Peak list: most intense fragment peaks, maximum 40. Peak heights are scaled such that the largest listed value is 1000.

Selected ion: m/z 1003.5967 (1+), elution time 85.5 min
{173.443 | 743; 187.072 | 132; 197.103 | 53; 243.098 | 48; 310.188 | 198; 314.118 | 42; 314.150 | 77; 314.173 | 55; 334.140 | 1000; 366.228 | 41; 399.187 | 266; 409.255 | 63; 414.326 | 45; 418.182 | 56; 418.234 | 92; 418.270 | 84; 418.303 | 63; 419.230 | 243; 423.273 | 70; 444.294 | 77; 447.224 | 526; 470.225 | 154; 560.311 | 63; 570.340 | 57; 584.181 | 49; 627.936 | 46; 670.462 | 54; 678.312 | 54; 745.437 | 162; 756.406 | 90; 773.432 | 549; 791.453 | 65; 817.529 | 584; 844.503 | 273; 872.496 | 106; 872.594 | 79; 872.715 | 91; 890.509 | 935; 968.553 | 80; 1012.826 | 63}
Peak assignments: {"y4": 444.294, "y6 +II": 670.462, "y7 +F": 817.529, "b2 +GE": 187.072, "b3 +F": 334.140, "b4 +I": 447.224, "b5 +I": 560.311, "b7 +GR": 773.432, "b8 +V": 872.496, "b7-NH3": 756.406, "a4": 419.230, "a7": 745.437, "a8": 844.503}
Top hit: GEFIIGRVI (99%)
Mods: none; Molecular formula: C47H78N12O12; Error: +3.2 ppm; Intensity explained: 51%; Bonds covered: 6 of 8; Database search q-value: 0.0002; Neutral mass: 1002.589 Da

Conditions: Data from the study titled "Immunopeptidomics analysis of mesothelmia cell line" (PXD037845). The sample was obtained from Homo sapiens. Keep in mind that nobody digested this sample with a protease before measuring it. The mass spectrometer used for acquisition was Orbitrap Fusion.